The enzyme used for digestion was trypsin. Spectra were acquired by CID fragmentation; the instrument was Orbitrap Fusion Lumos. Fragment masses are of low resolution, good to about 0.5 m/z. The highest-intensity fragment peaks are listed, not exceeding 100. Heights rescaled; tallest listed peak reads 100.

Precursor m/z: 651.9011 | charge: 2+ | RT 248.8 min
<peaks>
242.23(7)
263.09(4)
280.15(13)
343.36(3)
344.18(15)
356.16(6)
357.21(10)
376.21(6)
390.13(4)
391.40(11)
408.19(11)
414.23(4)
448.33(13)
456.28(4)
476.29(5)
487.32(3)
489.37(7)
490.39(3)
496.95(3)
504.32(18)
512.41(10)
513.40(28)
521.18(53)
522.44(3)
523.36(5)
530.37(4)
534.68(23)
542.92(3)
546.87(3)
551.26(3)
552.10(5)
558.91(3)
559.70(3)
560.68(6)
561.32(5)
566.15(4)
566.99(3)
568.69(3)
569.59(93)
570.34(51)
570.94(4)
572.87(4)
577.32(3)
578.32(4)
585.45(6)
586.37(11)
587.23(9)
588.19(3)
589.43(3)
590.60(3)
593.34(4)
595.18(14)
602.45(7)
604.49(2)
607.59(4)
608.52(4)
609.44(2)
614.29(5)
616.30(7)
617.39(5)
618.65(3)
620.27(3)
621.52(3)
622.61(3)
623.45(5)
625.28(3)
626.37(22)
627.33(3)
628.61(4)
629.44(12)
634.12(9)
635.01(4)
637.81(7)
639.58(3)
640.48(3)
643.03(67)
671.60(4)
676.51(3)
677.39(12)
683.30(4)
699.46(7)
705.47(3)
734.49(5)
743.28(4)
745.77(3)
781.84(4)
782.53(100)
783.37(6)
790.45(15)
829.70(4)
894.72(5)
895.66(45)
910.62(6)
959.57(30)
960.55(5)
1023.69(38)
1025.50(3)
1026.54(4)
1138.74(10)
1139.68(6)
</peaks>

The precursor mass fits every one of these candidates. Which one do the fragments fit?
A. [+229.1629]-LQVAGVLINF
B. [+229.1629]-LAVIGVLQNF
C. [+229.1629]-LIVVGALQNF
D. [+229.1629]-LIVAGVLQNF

Result: B, [+229.1629]-LAVIGVLQNF. Totals of matched b and y ions: 6 for A, 15 for B, 9 for C and 13 for D.

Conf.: 99%
Peak annotations:
  782.53 b6
  643.03 precursor-H2O++
  521.18 y4
  895.66 b7
  1023.69 b8
  513.40 b3
  626.37 b4
  504.32 y4-NH3
  790.45 y7
  280.15 y2
  677.39 y6
  408.19 y3
  783.37 b6 isotope
  608.52 b4-H2O
  414.23 b2
  263.09 y2-NH3
  620.27 y5
  343.36 b1
  627.33 b4 isotope